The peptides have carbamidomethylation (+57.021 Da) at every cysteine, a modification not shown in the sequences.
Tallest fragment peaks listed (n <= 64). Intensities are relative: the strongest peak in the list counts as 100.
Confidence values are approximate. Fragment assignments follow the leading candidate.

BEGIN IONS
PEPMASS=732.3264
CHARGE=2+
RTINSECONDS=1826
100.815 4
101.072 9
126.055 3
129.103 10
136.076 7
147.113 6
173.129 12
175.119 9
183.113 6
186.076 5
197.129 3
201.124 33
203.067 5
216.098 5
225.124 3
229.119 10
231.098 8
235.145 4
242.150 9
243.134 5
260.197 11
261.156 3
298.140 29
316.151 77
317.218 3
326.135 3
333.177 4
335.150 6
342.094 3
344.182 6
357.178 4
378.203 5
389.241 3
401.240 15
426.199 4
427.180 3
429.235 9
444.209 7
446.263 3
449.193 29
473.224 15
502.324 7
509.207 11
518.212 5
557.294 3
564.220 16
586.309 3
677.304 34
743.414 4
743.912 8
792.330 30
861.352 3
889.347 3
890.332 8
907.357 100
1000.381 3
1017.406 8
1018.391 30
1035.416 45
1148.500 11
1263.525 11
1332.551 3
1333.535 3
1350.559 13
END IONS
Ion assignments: 101.072 immonium Q | 173.129 a2 | 175.119 y1 | 183.113 b2-H2O | 201.124 b2 | 203.067 internal-SD | 229.119 internal-DL | 242.150 internal-LQ | 298.140 b3-H2O | 316.151 b3 | 335.150 y2 | 357.178 internal-DLQ | 401.240 a4 | 429.235 b4 | 444.209 internal-SDLQ | 449.193 y3 | 509.207 y8-H2O++ | 518.212 y8++ | 557.294 b5 | 564.220 y4 | 677.304 y5 | 792.330 y6 | 889.347 y7-H2O | 890.332 y7-NH3 | 907.357 y7 | 1017.406 y8-H2O | 1018.391 y8-NH3 | 1035.416 y8 | 1148.500 y9 | 1263.525 y10 | 1332.551 y11-H2O | 1333.535 y11-NH3 | 1350.559 y11
Suggested sequence: ISDLQN(+0.98)DLDNCR (very strong, 99%)
Modifications: deamidation on N6; Formula: C57H94N18O25S; Precursor error: +1.7 ppm; Share of listed intensity explained: 79%; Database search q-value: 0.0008; Protein match: Major antigen-like (LOC116302485, A0A6P8ILG1); Location: 2489-2500; Neutral mass: 1462.638 Da

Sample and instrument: The biological source of the sample is Actinia fragacea. Digestion protease: trypsin. Spectra were acquired by HCD fragmentation; the instrument was Q Exactive HF.